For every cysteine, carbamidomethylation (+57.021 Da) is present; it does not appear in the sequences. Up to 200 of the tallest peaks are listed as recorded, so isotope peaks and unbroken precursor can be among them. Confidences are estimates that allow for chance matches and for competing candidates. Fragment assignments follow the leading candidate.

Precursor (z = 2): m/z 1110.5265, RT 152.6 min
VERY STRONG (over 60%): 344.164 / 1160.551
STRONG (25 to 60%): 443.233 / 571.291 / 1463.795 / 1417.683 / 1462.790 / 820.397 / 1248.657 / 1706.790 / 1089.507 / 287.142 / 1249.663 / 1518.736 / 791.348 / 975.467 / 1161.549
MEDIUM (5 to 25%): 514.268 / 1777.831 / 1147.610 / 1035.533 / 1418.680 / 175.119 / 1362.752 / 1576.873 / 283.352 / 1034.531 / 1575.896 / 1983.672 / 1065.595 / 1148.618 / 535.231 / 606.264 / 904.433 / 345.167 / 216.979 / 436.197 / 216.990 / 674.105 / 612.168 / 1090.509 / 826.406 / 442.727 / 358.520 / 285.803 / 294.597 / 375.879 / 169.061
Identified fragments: y1 at 175.119, y4 at 535.231, y5 at 606.264, y7 at 791.348, y8 at 904.433, y9 at 975.467, y10 at 1089.507, y11 at 1160.551, y14 at 1417.683, y15 at 1518.736, y17 at 1706.790, y18 at 1777.831, b2 at 287.142, b3 at 344.164, b4 at 443.233, b5 at 514.268, b6 at 571.291, b3 M+1 at 345.167, y10 M+1 at 1090.509, y11 M+1 at 1161.549, y14 M+1 at 1418.680
Peptide: (+42.01)-MLGVAGMTGSIANALANAACER (confidence 90%)
PTMs: acetylation on the N-terminus; Chemical formula: C90H154N28O31S3; Monoisotopic mass: 2219.0497 Da; Mass error: -5.1 ppm; Cleavages seen: 15 of 21; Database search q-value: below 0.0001; Source protein: LIM domain-containing protein (lims1, A0A8P4KGQ2); Residues: 1-22; Neutral mass: 2219.038 Da

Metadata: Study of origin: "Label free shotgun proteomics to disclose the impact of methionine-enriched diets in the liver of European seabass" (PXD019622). Sample: Dicentrarchus labrax. Conditions of this sample: material: liver; time: 85 days of feeding. For digestion, trypsin was used. Instrument | Q Exactive.